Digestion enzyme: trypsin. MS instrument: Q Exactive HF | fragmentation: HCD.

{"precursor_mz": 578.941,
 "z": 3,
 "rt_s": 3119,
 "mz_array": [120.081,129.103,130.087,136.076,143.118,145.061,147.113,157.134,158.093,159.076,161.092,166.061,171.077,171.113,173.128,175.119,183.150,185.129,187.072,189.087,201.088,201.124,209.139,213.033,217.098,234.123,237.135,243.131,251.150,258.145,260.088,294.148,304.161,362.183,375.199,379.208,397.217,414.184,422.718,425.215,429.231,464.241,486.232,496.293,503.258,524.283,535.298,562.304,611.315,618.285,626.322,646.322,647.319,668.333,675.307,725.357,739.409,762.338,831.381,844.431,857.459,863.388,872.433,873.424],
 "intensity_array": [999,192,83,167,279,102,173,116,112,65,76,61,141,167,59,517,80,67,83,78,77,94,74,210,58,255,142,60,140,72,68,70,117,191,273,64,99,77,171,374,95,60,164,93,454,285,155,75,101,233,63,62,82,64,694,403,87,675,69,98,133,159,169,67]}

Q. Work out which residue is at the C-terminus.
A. R (arginine).

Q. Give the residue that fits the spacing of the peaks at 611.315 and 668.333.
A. Peak-to-peak difference 57.018; matches glycine (G), residue mass 57.021.

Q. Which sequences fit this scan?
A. SSIHVSGGFTSGDQAER
How sure: high, 99%
Could also be: nothing close

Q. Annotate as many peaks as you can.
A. imm(F) = 120.081, y_6 = 675.307, y_7 = 762.338, y_1 = 175.119, y_4 = 503.258, b_8 = 725.357, b_4 = 425.215, b_5 = 524.283, y_3 = 375.199, y_5 = 618.285, b_9 = 872.433, y_4-NH3 = 486.232, y_8 = 863.388, HV internal = 237.135, TS-H2O internal = 171.077, IH internal = 251.150, y_2 = 304.161, y_1-NH3 = 158.093, SG internal = 145.061, b_6 = 611.315, a_4 = 397.217, a_9 = 844.431, SI internal = 201.124, TS internal = 189.087, AE internal = 201.088, TS-CO internal = 161.092, HV-CO internal = 209.139, SGD internal = 260.088, b_7 = 668.333, SI-CO internal = 173.128

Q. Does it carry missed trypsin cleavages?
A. None present.

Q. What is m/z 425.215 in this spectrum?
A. m/z 425.215 is identified as b_4, representing the first 4 residues (SSIH), charge 1+.